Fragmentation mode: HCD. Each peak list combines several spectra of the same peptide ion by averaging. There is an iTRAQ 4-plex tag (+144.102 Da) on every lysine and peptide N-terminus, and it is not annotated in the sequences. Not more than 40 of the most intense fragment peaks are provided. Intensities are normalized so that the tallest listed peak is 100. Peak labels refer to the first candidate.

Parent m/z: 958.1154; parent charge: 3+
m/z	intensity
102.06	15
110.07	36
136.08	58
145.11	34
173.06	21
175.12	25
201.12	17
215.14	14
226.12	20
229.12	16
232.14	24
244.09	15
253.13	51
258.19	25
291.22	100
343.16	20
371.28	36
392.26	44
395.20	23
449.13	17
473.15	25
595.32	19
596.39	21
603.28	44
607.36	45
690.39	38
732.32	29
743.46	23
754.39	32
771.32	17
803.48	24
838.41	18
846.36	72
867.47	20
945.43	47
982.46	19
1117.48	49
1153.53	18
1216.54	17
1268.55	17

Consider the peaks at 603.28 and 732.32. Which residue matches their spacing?
Observed 129.04, residue mass 129.04, matched to glutamate (E).

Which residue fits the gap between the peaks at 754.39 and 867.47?
Observed difference: 113.08. Matching residue: leucine or isoleucine (L/I). Residue mass: 113.08.

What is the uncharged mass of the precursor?
2871.324 Da, calculated as (m/z − 1.00728) × 3.

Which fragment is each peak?
m/z 102.06: imm. E
m/z 145.11: tag ion
m/z 173.06: int(GD)
m/z 201.12: int(LD-28)
m/z 229.12: int(LD)
m/z 232.14: a1
m/z 244.09: int(EN)
m/z 291.22: y1
m/z 343.16: int(ENV)
m/z 392.26: y2
m/z 449.13: int(SMDD)
m/z 603.28: b4
m/z 607.36: y4
m/z 690.39: y5-64
m/z 732.32: b5
m/z 754.39: y5
m/z 803.48: y6-64
m/z 846.36: b6
m/z 867.47: y6
m/z 945.43: b7
m/z 1117.48: b9
m/z 1216.54: b10

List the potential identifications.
{"DLDDENVGDVSMDDVELIM(ox)SQTK": "99%"}

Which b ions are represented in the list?
b4, b5, b6, b7, b9 and b10.

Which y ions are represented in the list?
y1, y2, y4, y5 and y6.

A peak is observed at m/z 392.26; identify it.
m/z 392.26 is due to y2, that is, the last 2 residues (TK), charge 1+.